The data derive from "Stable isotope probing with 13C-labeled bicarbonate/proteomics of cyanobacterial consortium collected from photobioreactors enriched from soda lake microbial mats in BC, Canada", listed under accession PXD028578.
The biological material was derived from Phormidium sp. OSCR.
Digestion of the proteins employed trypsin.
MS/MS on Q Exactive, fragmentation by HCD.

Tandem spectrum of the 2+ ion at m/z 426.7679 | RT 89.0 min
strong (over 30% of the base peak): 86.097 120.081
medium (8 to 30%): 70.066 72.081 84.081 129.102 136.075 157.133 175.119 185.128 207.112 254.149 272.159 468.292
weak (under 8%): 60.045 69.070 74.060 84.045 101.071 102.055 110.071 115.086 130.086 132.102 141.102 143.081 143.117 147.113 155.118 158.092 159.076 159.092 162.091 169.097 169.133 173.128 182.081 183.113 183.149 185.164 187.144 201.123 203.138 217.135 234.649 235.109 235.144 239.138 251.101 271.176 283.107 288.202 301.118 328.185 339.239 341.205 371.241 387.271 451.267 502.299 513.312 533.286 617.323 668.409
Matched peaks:
  175.12 y1
  371.24 y3
  468.29 y4
  234.65 y4++
  668.41 y6
  185.13 b2
  272.16 b3
  158.09 y1-NH3
  451.27 y4-NH3
  254.15 b3-H2O
  157.13 a2
  159.08 int AS
  173.13 int SL-CO
  183.11 int SL-H2O
  201.12 int SL
  60.05 immonium S
  70.07 immonium P
  72.08 immonium V
  86.10 immonium L/I
Assignment: IASLPPVR, 95%
Modified residues: none
Precursor mass error: -1.9 ppm
Intensity explained: 53%
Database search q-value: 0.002
Neutral mass: 851.521 Da
Order not fixed by the main ion series: I1-A2, P6-V7